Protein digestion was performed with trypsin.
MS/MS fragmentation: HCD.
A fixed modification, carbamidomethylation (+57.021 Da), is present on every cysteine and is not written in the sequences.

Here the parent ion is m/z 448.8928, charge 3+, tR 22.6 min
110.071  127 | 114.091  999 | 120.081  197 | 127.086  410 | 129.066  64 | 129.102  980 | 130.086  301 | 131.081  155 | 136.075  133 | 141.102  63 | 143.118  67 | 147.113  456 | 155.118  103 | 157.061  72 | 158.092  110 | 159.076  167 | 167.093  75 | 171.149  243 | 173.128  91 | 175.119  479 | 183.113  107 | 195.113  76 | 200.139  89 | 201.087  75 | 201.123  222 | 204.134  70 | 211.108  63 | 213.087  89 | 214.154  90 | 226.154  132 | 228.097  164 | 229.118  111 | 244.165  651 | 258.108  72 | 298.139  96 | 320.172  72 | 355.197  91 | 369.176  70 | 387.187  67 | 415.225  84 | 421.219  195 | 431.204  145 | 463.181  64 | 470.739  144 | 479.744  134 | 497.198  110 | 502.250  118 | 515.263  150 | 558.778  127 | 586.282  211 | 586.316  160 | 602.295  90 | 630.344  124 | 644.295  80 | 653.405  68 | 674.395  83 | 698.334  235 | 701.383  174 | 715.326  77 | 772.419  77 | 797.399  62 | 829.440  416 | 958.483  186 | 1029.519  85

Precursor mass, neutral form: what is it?
Result 1343.657 Da; calc: (m/z − 1.00728) × 3.

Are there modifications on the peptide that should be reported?
Yes. Modification(s): acetylation on the N-terminus.

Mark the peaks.
ion	m/z
y1	147.113
y2	244.165
y4	502.250
y5	630.344
y6	701.383
y7	772.419
y8	829.440
y8^2+	415.225
y9	958.483
y9^2+	479.744
y10	1029.519
y10^2+	515.263
y11^2+	558.778
y12^2+	602.295
b2	229.118
b4	387.187
b8	715.326
y1-H2O	129.102
y1-NH3	130.086
y2-H2O	226.154
y3-H2O	355.197
y9-H2O^2+	470.739
b2-H2O	211.108
b3-H2O	298.139
b4-H2O	369.176
a1	114.091
a2	201.123
GA internal	129.066
SA-CO internal	131.081
SA internal	159.076
AK internal	200.139
AE internal	201.087
AEG internal	258.108

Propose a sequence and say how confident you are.
(ac)-VSSAEGAAKEEPK, very strong